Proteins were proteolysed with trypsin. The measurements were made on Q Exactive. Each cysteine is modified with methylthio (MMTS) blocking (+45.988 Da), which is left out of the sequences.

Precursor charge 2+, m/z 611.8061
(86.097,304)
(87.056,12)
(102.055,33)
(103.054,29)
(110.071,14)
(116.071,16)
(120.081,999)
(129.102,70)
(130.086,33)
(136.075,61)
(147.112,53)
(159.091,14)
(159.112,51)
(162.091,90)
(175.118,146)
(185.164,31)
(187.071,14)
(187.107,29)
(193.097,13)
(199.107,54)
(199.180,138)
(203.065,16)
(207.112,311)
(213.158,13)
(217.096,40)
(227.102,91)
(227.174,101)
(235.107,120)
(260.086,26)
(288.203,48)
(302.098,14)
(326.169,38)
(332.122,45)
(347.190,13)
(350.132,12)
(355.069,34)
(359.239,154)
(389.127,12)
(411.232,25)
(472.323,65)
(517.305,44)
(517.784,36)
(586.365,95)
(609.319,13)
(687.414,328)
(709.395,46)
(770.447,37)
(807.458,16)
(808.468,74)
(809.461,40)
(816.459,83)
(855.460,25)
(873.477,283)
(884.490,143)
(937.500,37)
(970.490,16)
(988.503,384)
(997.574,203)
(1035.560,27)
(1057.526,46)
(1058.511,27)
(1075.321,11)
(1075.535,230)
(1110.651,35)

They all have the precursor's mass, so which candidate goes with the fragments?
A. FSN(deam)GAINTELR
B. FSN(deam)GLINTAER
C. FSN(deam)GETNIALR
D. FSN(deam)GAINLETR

The answer is C. Tally of matched b and y ions: 8 for A, 7 for B, 12 for C and 7 for D.

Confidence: confident, 99%
Peak annotations: {"immonium L/I": 86.10, "immonium N": 87.06, "immonium E": 102.06, "immonium F": 120.08, "y1": 175.12, "int GE": 187.07, "int SN(deam)": 203.07, "a2": 207.11, "b2-H2O": 217.10, "b2": 235.11, "int SN(deam)G": 260.09, "y2": 288.20, "int N(deam)GE": 302.10, "b3-H2O": 332.12, "b3": 350.13, "y3": 359.24, "int SN(deam)GE": 389.13, "y4": 472.32, "y5": 586.37, "y6": 687.41, "y7": 816.46, "y8-H2O": 855.46, "y8": 873.48, "y9-H2O": 970.49, "y9": 988.50, "y10-H2O": 1057.53, "y10-NH3": 1058.51, "y10": 1075.54}